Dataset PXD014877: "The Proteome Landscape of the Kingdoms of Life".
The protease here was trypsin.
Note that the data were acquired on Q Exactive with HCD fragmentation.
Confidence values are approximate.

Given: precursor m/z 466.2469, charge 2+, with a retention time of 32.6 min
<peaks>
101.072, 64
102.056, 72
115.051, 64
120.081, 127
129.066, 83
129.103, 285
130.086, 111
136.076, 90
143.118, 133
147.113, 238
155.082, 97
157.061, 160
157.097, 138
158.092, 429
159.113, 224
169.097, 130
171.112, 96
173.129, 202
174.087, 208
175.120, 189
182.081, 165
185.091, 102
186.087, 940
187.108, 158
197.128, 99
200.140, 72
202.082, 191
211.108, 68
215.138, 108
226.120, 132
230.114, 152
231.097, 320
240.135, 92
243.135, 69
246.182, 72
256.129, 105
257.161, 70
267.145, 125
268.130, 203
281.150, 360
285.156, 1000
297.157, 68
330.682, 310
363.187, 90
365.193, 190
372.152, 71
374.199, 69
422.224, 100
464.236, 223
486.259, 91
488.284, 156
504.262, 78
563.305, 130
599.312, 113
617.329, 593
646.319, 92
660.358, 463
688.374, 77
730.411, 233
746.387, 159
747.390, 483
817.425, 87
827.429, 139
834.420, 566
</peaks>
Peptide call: NSIENQVK
ID confidence: secure, 98%
Elemental formula: C38H66N12O15
Calculated mass: 930.4771 Da
Bonds covered: 5 of 7
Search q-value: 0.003
Organism: Gallus gallus
Observed mass: 930.479 Da
Residues the ladder does not order: N1-S2, N5-Q6
Fragment ions: imm(Q) = 101.072, imm(E) = 102.056, y1-H2O = 129.103, y1-NH3 = 130.086, y1 = 147.113, a2 = 174.087, b2 = 202.082, y2 = 246.182, b3-H2O = 297.157, y4 = 488.284, y5-H2O = 599.312, y5 = 617.329, y6 = 730.411